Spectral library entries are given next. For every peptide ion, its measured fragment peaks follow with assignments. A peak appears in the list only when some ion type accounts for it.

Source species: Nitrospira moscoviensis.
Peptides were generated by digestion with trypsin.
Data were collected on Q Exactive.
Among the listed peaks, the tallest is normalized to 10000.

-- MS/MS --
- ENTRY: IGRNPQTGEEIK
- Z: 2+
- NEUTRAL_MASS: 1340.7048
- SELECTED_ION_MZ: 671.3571
#m/z	intensity	Ion
102.055	1474	imm. E
112.087	350	imm. R-NH3
129.102	5263	y1-H2O+
130.086	5108	y1-NH3+
147.112	8939	y1+
159.076	646	TG internal
187.070	848	GE internal
226.119	513	PQ internal
242.186	816	y2-H2O+
259.091	781	EE internal
260.195	5995	y2+
288.118	638	TGE internal
316.112	867	GEE internal
327.211	1572	b3+
371.228	1444	y3-H2O+
384.211	390	b7++
389.235	791	y3+
403.717	581	b8-H2O++
412.722	647	b8++
413.262	379	a4+
417.160	717	TGEE internal
424.227	300	b4-NH3+
441.255	2055	b4+
468.234	525	b9-H2O++
468.731	915	b9-NH3++
477.242	1949	b9++
532.760	498	b10-H2O++
533.258	543	b10-H2O++ 13C
541.761	2473	b10++
575.302	776	y5+
614.815	501	y11++
638.370	407	a6+
649.342	433	b6-NH3+
662.347	942	p-H2O++
666.365	2597	b6+
676.347	791	y6+
739.420	500	a7+
749.400	365	b7-H2O+
750.392	306	b7-NH3+
767.411	1146	b7+
824.434	844	b8+
901.457	1157	y8+
925.480	944	a9+
936.457	267	b9-NH3+
953.476	3273	b9+
1015.492	423	y9+
1054.520	2916	a10+
1065.490	574	b10-NH3+
1082.516	10000	b10+
1167.607	1422	a11+
1195.603	1663	b11+
Conf.: confident

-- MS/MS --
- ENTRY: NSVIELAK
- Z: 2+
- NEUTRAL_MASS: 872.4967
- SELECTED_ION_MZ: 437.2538
#m/z	intensity	Ion
72.081	2761	imm. V
84.081	1240	imm. K-NH3
86.097	10000	imm. L/I
87.055	2627	a1+
129.102	2001	y1-H2O+
130.086	1237	y1-NH3+
147.112	2874	y1+
157.133	2308	LA-CO internal
159.112	707	SV-CO internal
169.096	632	SV-H2O internal
174.086	1888	a2+
184.071	473	b2-H2O+
185.128	548	LA internal
185.164	403	VI-CO internal
187.107	516	SV internal
202.081	1132	b2+
213.159	455	VI internal
215.138	473	IE-CO internal
218.149	1593	y2+
243.133	1581	IE internal
283.139	551	b3-H2O+
301.150	389	b3+
331.232	1265	y3+
342.199	636	VIE internal
356.216	724	IEL internal
428.250	317	p-H2O++
442.263	570	y4-H2O+
460.274	1498	y4+
573.358	2211	y5+
672.428	626	y6+
Conf.: confident

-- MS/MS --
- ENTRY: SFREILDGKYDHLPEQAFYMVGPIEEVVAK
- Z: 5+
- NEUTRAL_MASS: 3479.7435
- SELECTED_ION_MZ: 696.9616
#m/z	intensity	Ion
259.093	1179	EE internal
268.166	1101	GPI internal
317.219	2625	y3+
340.190	1547	LPE internal
355.162	3164	PEQ internal
358.163	1639	EEV internal
416.289	2172	y4+
426.202	1438	PEQA internal
442.760	4854	y8++
469.232	2295	PIEE internal
471.265	1661	y9++
545.335	2700	y5+
568.297	2208	PIEEV internal
643.657	3467	b16+++
667.337	3894	b17+++
674.375	10000	y6+
731.357	1021	b12++
731.863	1245	b12++ 13C
787.460	4751	y7+
787.904	3840	b13++
861.448	6597	b7+
884.515	5493	y8+
900.952	1218	b15++
918.474	1283	b8+
941.533	6904	y9+
964.987	1783	b16++
1000.498	6167	b17++
1040.601	2062	y10+
1074.036	4653	b18++
1155.572	2690	b19++
Conf.: confident

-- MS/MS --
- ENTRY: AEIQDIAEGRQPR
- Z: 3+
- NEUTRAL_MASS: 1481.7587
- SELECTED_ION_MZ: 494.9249
#m/z	intensity	Ion
158.092	1776	y1-NH3+
173.091	9878	a2+
175.118	4006	y1+
201.086	6587	b2+
244.092	1775	QD internal
272.172	1783	y2+
307.178	4155	y5++
357.175	1379	IQD internal
407.220	2700	y7++
463.760	10000	y8++
521.274	7896	y9++
576.787	5044	y10-NH3++
585.302	8672	y10++
641.845	6719	y11++
Conf.: confident

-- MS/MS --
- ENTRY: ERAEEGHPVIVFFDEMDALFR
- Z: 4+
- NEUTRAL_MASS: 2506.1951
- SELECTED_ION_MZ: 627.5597
#m/z	intensity	Ion
175.120	6763	y1+
185.129	1015	AL internal
187.072	1229	EG internal
197.129	2861	PV internal
217.082	886	DE-CO internal
245.078	2175	DE internal
247.075	790	MD internal
267.150	1208	FF-CO internal
295.144	691	FF internal
300.156	1036	DAL internal
305.162	1755	y2-NH3+
310.214	2008	PVI internal
318.111	785	MDA internal
322.189	2137	y2+
405.182	2406	b7++
409.285	627	PVIV internal
410.171	1145	FFD internal
435.273	3035	y3+
453.709	1517	b8++
503.242	7388	b9++
506.310	6675	y4+
559.783	7212	b10++
609.321	3975	b11++
621.337	10000	y5+
682.851	892	b12++
752.375	3547	y6+
809.354	5723	b7+
863.420	842	y7-H2O+
881.427	988	y7+
996.451	2020	y8+
1118.562	1034	b10+
Conf.: confident